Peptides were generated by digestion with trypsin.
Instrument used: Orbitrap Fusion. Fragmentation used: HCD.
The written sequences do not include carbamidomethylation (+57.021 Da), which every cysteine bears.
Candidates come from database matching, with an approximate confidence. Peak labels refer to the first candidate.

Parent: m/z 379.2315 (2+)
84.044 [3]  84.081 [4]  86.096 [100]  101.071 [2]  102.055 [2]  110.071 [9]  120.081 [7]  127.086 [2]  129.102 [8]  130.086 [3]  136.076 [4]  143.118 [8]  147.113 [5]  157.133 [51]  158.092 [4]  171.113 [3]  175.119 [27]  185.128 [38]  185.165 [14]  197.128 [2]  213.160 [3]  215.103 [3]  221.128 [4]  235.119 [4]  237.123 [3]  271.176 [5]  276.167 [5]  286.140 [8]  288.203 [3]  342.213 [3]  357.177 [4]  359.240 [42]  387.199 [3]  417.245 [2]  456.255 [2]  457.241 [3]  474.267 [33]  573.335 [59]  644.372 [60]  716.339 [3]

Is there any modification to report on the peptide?
No, there is none to report.

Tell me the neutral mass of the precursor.
Subtract 1.00728 from the m/z and multiply the result by 2: 756.448 Da.

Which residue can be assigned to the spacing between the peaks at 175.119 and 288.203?
A gap of 113.084 fits leucine or isoleucine (L/I), residue mass 113.084.

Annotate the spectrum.
| m/z | ion |
|---|---|
| 175.119 | y1 +R |
| 288.203 | y2 +I |
| 359.240 | y3 +A |
| 474.267 | y4 +D |
| 573.335 | y5 +V |
| 644.372 | y6 +A |
| 185.128 | b2 +IA |
| 158.092 | y1-NH3 |
| 271.176 | y2-NH3 |
| 342.213 | y3-NH3 |
| 456.255 | y4-H2O |
| 457.241 | y4-NH3 |
| 157.133 | a2 |
| 143.118 | internal-AV-CO |
| 171.113 | internal-AV |
| 215.103 | internal-VD |
| 286.140 | internal-AVD |
| 357.177 | internal-AVDA |
| 86.096 | Imm-L/I |

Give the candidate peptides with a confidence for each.
* IAVDAIR [near certain, 99%]